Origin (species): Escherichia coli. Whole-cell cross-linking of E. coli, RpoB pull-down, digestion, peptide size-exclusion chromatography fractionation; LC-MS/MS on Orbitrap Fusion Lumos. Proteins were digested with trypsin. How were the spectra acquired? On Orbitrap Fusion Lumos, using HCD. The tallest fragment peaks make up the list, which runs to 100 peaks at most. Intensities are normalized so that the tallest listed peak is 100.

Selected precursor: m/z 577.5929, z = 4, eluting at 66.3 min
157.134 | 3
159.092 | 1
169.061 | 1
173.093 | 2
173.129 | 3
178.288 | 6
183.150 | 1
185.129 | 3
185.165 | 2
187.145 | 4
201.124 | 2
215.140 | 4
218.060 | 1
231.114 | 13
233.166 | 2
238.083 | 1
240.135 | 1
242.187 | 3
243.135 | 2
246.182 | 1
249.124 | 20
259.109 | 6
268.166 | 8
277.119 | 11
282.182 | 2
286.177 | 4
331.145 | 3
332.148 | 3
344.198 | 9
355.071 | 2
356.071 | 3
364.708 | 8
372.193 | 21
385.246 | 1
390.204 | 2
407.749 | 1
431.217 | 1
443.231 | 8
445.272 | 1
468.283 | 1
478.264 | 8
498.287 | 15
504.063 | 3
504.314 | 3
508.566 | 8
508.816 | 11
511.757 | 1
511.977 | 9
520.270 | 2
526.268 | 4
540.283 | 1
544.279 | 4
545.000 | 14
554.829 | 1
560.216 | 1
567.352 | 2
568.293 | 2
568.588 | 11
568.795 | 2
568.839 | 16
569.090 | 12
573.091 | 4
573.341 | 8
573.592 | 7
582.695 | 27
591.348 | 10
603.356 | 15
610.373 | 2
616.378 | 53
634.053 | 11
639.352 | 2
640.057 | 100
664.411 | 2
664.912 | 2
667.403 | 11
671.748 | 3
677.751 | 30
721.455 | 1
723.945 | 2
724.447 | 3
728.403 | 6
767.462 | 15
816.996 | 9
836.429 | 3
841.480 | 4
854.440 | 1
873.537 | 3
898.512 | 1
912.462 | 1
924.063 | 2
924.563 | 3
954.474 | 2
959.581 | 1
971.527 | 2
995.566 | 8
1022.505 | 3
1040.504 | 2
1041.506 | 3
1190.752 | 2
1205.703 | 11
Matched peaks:
  640.057 y18^3
  616.378 y17^3
  677.751 y19^3
  582.695 y16^3
  372.193 b3-H2O
  249.124 a2
  603.356 y11^2
  767.462 y14^2
  498.287 y9^2
  545.000 y15^3
  667.403 y12^2
  1205.703 y11
  277.119 b2
  508.816 y19^4 M+1
  591.348 y5
  816.996 y15^2
  511.977 y14^3
  995.566 y9
  478.264 y4
  364.708 y6^2
  268.166 internal LPG
  573.341 precursor-NH3^4
  508.566 y19^4
  443.231 b4-H2O
  573.592 precursor-NH3^4 M+1
  259.109 b2-H2O
  728.403 y6
  544.279 b5-H2O
  573.091 precursor-H2O^4
  215.140 internal TL
  187.145 internal TL-CO
  286.177 internal IAT
  242.187 internal IK
  873.537 y16^2
  157.134 internal IA-CO
  173.129 internal SI-CO
  724.447 y13^2 M+1
  924.563 y17^2 M+1
  185.129 internal IA
  173.093 internal AT
  390.204 b3
  924.063 y17^2
  723.945 y13^2
  201.124 internal SI
  385.246 internal ATLV
  445.272 y12^3
  898.512 y8
  554.829 y10^2
  959.581 y18^2
Ranked matches:
- EFIATLVSIKPLPGLHLTTTR - 99%
Mods: none; Molecular formula: C107H179N27O29; Monoisotopic mass: 2306.3362 Da; Error: +2.7 ppm; Matched intensity: 75%; Bonds covered: 15 of 20; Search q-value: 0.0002; Species: Escherichia coli; Observed mass: 2306.342 Da; Residues whose order the peaks leave open: E1-F2, G14-L15, T18-R21